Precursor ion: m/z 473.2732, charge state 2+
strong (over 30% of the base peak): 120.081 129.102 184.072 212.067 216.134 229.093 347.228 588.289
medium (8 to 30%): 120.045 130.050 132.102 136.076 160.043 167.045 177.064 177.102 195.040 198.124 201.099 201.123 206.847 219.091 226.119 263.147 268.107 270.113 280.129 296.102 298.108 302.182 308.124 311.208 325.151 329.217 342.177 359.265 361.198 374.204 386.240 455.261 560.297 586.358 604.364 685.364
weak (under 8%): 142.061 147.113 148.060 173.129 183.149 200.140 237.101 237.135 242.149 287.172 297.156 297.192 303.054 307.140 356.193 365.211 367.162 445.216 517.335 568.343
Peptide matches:
- NNLSASKVL	98%
Chemical formula: C40H72N12O14 | Calculated mass: 944.5291 Da | Share of listed intensity explained: 20% | Cleavages seen: 5 of 8 | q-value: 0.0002 | From protein: Keratin, type I cytoskeletal 19 (KRT19, P08727) | Location: 392-400 | Measured neutral mass: 944.532 Da | Residues whose order the peaks leave open: A5-S6, K7-V8
Identified fragments: 132.102 (y1); 359.265 (y3); 517.335 (y5); 604.364 (y6); 229.093 (b2); 342.177 (b3); 586.358 (y6-H2O); 212.067 (b2-NH3); 325.151 (b3-NH3); 201.099 (a2)

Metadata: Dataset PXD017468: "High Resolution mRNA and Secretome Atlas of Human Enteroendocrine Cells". organism=Homo sapiens. Conditions of this sample: material: organoid conditioned medium; treatment: forskolin; dose: 10 µM; time: 24 h secretion after 5 days differentiation; extract: 10 kDa filtrate, endogenous peptides. The proteins underwent trypsin digestion. The peptide ions were fragmented by HCD; the mass spectrometer was Q Exactive HF.